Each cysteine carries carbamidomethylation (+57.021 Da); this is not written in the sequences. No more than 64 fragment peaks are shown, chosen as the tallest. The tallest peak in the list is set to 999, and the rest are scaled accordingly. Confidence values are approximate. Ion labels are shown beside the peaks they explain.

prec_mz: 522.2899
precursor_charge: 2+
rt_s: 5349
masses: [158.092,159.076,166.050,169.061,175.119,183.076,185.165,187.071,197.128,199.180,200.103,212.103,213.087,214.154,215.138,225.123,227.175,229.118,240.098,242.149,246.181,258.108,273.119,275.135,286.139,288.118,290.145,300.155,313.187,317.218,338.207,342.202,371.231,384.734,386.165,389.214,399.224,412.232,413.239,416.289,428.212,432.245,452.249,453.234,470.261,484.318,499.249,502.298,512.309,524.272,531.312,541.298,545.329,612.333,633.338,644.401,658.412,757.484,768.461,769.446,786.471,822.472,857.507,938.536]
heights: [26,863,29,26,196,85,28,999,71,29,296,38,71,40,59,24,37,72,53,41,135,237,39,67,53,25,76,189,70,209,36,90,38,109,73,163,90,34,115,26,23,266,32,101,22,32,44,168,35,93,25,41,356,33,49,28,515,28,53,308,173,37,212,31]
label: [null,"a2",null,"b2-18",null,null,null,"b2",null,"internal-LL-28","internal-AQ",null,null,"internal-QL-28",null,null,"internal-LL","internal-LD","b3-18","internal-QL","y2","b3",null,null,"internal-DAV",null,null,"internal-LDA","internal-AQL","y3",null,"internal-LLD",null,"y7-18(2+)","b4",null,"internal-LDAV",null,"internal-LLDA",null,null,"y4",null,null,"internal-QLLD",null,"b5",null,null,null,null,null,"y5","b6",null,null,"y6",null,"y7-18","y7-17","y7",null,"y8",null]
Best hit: DAAQLLDAVK (0.99)
Organism: Ruegeria pomeroyi
Neutral mass: 1042.565 Da
Residues whose order the peaks leave open: D1-A2, V9-K10
Further peaks fit a co-eluting peptide: TGELLDLGVK, charge 2, m/z 522.80; its peaks: b3 288.118, y4 416.289, y5 531.312, y6 644.401, y7 757.484

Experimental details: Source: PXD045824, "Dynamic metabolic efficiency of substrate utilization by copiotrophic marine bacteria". The study's record names Alteromonas macleodii and Ruegeria pomeroyi DSS-3. The protease used was trypsin. Instrument: Orbitrap Fusion.